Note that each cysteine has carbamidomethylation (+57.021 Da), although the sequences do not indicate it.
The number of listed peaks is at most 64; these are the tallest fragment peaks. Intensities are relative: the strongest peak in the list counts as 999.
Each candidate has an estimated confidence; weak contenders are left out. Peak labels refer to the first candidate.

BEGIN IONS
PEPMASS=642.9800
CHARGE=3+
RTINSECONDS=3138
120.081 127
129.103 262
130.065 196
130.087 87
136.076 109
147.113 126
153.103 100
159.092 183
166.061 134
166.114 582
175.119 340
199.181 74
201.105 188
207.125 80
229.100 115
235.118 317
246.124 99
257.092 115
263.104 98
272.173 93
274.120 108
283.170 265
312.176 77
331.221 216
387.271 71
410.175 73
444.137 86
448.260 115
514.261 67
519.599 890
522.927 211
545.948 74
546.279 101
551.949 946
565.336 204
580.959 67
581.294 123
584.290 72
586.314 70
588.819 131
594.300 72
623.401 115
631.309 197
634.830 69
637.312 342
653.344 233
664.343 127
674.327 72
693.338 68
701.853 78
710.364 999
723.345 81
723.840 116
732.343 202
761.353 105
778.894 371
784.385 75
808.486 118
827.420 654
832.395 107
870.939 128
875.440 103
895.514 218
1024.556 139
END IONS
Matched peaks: y1 = 175.119; y2 = 331.221; y2^2 = 166.114; y11^2 = 588.819; y12^2 = 653.344; y13^2 = 710.364; y14^2 = 778.894; y14^3 = 519.599; y15^2 = 827.420; y15^3 = 551.949; y16^2 = 870.939; y16^3 = 580.959; b2 = 274.120; y6-NH3 = 674.327; y7-NH3 = 761.353; y8-NH3 = 832.395; y13-NH3^2 = 701.853; a2 = 246.124; precursor-NH3^3 = 637.312; internal PH-CO = 207.125; internal PH = 235.118; imm W = 159.092; y16^3 13C = 581.294
Top candidate: WSPHNETILASSGTDRR
Posterior probability: 90%
PTMs: none
Error: -8.4 ppm
Explained intensity: 59%
Bond coverage: 8 of 16
Measured neutral mass: 1925.918 Da
Residues the ladder does not order: T7-D15

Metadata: Species of origin: Homo sapiens. Conditions of this sample: run type: fraction series; strain: HEK293; material: cells; dose: 250 µg peptide; fraction: 06. Peptide fragmentation: HCD.